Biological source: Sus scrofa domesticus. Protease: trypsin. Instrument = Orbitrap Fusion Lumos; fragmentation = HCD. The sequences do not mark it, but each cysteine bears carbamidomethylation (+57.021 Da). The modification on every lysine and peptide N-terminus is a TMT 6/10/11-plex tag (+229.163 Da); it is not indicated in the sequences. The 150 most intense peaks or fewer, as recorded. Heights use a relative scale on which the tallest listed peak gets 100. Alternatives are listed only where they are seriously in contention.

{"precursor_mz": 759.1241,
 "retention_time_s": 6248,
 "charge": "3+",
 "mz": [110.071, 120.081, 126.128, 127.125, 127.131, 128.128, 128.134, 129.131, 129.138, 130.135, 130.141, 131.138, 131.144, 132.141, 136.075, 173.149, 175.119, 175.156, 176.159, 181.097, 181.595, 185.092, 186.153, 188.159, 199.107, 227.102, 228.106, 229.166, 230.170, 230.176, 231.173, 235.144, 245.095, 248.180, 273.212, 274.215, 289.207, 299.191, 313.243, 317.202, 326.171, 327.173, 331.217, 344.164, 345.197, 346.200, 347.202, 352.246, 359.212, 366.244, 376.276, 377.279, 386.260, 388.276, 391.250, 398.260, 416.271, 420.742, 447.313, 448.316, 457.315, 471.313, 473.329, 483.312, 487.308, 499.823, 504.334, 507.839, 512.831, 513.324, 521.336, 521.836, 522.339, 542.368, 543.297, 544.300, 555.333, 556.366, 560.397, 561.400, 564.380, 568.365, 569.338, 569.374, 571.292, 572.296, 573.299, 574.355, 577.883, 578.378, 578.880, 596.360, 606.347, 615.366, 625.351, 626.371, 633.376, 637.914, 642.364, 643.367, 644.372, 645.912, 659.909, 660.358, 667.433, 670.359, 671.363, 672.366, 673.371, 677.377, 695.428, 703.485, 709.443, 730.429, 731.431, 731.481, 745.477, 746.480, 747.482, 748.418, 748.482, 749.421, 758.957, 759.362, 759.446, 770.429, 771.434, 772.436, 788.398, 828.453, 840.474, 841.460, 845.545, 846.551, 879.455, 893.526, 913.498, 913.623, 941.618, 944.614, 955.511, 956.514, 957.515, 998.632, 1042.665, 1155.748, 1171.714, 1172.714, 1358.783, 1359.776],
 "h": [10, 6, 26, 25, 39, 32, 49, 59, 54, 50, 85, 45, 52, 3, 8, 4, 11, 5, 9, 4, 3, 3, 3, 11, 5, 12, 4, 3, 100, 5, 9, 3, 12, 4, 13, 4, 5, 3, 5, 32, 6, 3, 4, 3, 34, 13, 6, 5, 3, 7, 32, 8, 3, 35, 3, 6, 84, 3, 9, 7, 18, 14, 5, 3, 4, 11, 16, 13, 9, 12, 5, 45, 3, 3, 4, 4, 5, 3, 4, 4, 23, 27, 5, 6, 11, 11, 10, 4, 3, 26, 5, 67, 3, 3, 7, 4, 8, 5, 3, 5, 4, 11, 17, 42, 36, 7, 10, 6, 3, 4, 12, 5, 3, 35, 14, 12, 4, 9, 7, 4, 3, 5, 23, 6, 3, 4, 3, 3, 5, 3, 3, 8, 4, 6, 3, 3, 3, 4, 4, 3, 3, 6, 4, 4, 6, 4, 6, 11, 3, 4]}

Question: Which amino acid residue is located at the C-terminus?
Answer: Lysine, K.

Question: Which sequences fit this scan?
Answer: SGKPLTIYVQPEQK
Confidence: almost certain

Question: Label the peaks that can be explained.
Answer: 126.128 reporter; 127.125 reporter; 127.131 reporter; 128.128 reporter; 128.134 reporter; 129.131 reporter; 129.138 reporter; 130.135 reporter; 130.141 reporter; 131.138 reporter; 131.144 reporter; 132.141 reporter iso1; 136.075 imm Y; 230.170 intact tag; 231.173 intact tag iso1; 289.207 a(1); 317.202 b(1); 366.244 b(3)^2+; 376.276 y(1); 377.279 y(1) iso1; 420.742 y(5)-18^2+; 471.313 b(5)^2+; 487.308 y(2)-17; 504.334 y(2); 512.831 b(6)-18^2+; 513.324 b(6)-17^2+; 521.836 b(6)^2+; 522.339 b(6)^2+ iso1; 578.378 b(7)^2+; 578.880 b(7)^2+ iso1; 615.366 y(3)-18; 633.376 y(3); 659.909 b(8)^2+; 703.485 a(3); 709.443 b(9)^2+; 730.429 y(4); 731.431 y(4) iso1; 731.481 b(3); 840.474 y(5)-18; 841.460 y(5)-17; 913.623 a(5); 941.618 b(5); 1042.665 b(6); 1155.748 b(7)

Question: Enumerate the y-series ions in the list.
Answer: y1, y2, y3 and y4.

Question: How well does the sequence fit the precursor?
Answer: Error in ppm: -2.3 (calculated m/z 759.1258).